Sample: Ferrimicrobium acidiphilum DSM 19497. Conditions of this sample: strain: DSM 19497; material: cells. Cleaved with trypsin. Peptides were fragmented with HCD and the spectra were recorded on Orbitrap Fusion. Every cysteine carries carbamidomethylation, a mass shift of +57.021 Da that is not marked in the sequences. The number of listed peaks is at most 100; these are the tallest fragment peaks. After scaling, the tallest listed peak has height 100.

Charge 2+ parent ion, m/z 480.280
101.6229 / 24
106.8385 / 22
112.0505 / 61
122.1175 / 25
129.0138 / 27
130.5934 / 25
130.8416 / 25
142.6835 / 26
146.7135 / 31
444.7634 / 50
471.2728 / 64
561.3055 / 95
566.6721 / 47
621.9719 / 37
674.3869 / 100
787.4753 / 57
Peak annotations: 444.7634 (y7^2), 471.2728 (p-H2O^2), 561.3055 (y4), 674.3869 (y5), 787.4753 (y6)
Likeliest peptide: ATLIKEER [firm]
Elemental formula: C41H74N12O14
Calculated monoisotopic mass: 958.5447 Da
Explained intensity: 51%
Bonds covered: 4 of 7
Species: Ferrimicrobium acidiphilum
Order taken from the database: K5-R8